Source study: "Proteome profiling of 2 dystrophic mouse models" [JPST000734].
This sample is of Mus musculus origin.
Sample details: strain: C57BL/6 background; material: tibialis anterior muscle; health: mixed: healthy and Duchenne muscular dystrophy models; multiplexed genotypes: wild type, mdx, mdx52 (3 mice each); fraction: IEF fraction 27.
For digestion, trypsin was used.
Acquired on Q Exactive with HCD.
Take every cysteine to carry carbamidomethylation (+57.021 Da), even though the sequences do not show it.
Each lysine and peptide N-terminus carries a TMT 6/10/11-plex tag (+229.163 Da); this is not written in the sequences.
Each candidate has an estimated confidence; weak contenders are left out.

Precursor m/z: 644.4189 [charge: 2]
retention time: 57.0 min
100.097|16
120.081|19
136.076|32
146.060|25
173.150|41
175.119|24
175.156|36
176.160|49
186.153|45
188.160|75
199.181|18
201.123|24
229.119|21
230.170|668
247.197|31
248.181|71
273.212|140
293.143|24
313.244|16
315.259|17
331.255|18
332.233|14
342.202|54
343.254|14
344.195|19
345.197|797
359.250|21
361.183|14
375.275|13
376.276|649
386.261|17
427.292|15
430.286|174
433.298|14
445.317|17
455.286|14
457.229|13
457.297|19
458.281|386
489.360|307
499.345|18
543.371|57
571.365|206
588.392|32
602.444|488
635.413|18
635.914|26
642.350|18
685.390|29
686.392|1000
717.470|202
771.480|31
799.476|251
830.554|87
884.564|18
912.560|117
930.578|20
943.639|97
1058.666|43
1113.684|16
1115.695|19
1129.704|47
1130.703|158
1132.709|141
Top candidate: DIIDIIK
Est. probability: 0.40
Other possibilities: DLLDLIK, 0.40; DLLDIIK, 0.05; DILDLLK, 0.05
Fragment annotation for the leading candidate:
* 201.123 = int. ID-CO
* 229.119 = int. ID
* 230.170 = tag ion
* 342.202 = int. IID
* 345.197 = b1
* 359.250 = y1-NH3
* 376.276 = y1
* 430.286 = a2
* 455.286 = int. IIDI
* 458.281 = b2
* 489.360 = y2
* 543.371 = a3
* 571.365 = b3
* 602.444 = y3
* 635.413 = parent-H2O²⁺
* 635.914 = parent-H2O²⁺ 13C
* 686.392 = b4
* 717.470 = y4
* 771.480 = a5
* 799.476 = b5
* 830.554 = y5
* 884.564 = a6
* 912.560 = b6
* 943.639 = y6